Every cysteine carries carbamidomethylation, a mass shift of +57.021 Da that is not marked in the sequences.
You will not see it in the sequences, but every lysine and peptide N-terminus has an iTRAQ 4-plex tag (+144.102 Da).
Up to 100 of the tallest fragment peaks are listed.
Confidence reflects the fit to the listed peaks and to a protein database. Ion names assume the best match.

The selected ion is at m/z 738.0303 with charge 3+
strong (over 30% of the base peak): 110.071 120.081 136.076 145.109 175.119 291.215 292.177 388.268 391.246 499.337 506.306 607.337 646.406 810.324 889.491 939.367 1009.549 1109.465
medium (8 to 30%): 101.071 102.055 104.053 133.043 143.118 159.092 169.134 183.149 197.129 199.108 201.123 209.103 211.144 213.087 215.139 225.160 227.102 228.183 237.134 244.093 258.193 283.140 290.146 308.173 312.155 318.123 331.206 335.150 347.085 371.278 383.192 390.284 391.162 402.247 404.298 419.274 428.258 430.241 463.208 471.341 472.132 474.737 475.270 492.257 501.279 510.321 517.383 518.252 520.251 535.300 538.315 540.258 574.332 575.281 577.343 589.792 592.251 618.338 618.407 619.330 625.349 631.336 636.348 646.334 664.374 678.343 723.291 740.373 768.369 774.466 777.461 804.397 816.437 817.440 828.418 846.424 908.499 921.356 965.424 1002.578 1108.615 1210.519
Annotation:
175.12	y1
335.15	y2
463.21	y3
592.25	y4
723.29	y5
810.32	y6
939.37	y7
1109.47	y9
1210.52	y10
258.19	b1
371.28	b2
499.34	b3
646.41	b4
774.47	b5
889.49	b6
1002.58	b7
318.12	y2-NH3
921.36	y7-H2O
471.34	a3
618.41	a4
391.16	internal FQD
101.07	imm Q
102.06	imm E
104.05	imm M
120.08	imm F
133.04	imm C(cam)
145.11	whole tag
Putative peptide: LLQFQDLTGIESMEQCR (prob. 99%)
Modified residues: only the fixed ones
Calculated mass: 2211.0786 Da
Intensity explained: 38%
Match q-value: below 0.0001
Protein match: FAS-associated factor 2 (Faf2, Q3TDN2)
Measured neutral mass: 2211.069 Da

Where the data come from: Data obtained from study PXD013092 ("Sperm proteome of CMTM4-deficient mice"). The specimen is from Mus musculus. Sample details: material: sperm; itraq mix: Cmtm4 knockout and wild type. Protein cleavage by trypsin. Data were collected on Q Exactive.